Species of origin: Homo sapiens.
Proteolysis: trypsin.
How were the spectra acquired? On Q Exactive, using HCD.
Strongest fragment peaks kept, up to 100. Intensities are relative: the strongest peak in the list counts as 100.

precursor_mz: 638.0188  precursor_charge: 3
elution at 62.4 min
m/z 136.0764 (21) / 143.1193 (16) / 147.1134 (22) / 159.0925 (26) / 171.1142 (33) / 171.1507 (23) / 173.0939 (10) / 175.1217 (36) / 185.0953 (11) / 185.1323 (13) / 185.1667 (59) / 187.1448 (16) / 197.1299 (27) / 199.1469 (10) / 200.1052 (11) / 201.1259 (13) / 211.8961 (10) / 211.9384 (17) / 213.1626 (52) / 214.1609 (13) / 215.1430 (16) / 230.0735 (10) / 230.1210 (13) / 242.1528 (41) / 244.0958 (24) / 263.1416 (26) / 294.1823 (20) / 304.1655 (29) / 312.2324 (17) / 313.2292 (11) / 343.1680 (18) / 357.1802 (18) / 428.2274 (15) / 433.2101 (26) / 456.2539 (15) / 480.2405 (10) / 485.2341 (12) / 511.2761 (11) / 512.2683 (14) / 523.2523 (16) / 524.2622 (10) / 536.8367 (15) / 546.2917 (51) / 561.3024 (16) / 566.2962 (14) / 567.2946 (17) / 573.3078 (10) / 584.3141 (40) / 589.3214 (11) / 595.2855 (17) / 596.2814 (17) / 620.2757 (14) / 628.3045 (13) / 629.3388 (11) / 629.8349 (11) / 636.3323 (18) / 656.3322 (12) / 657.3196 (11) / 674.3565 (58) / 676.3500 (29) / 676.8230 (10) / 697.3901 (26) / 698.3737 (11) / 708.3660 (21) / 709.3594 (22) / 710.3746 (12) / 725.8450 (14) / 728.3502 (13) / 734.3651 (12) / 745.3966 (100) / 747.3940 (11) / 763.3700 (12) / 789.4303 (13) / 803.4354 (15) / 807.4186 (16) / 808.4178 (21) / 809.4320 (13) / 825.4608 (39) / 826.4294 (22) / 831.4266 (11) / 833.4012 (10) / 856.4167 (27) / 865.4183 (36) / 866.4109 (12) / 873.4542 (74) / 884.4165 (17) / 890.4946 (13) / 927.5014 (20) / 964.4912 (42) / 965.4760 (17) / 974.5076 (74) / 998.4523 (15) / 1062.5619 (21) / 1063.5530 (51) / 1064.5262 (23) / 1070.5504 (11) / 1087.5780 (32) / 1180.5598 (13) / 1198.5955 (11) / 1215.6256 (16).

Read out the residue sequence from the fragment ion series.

With m/z 638.0188 and charge 3+, the precursor has a neutral mass of 1911.035 Da.

Reading from the C-terminal end, the y series starts at water plus a proton (19.018):
y1 175.1217: +156.1039 = R
y2 304.1655: +129.0438 = E
y3 433.2101: +129.0446 = E
y4 546.2917: +113.0816 = L/I
y5 674.3565: +128.0648 = Q
y6 745.3966: +71.0401 = A
y7 873.4542: +128.0576 = Q
y8 974.5076: +101.0534 = T
y9 1087.5780: +113.0704 = L/I
y10 1215.6256: +128.0476 = Q
From the last y ion up to MH+: 696.42 = an unresolved gap

Beginning at a proton (1.007), read the b ions from the N-terminus:
b2 171.1142: +170.1069 = a gap consistent with A + V, or G + L/I
b3 242.1528: +71.0386 = A
b5 456.2539: +214.1011 = a gap consistent with D + V
b6 584.3141: +128.0602 = Q
b7 697.3901: +113.0760 = L/I
b8 825.4608: +128.0707 = Q

These singly charged ions give only part of the sequence: (170.1069 Da)A(214.1011 Da)QLQLTQAQLEER. Leu and Ile weigh the same, so both are written L.

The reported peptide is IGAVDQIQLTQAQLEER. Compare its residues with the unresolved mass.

The gap of 170.1069 is IG, calculated 170.106.
The gap of 214.1011 is VD, calculated 214.095.
Whole peptide: calculated 1911.006 Da, measured 1911.035.

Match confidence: 0.99
Marked peaks: 175.1217: y1; 304.1655: y2; 433.2101: y3; 546.2917: y4; 674.3565: y5; 745.3966: y6; 873.4542: y7; 974.5076: y8; 1087.5780: y9; 1215.6256: y10; 171.1142: b2; 242.1528: b3; 456.2539: b5; 584.3141: b6; 697.3901: b7; 825.4608: b8; 656.3322: y5-H2O; 657.3196: y5-NH3; 728.3502: y6-NH3; 856.4167: y7-NH3; 428.2274: y7-H2O²⁺; 1070.5504: y9-NH3; 1198.5955: y10-NH3; 566.2962: b6-H2O; 567.2946: b6-NH3; 808.4178: b8-NH3; 143.1193: a2; 214.1609: a3; 343.1680: int(VDQ); 357.1802: int(DQI)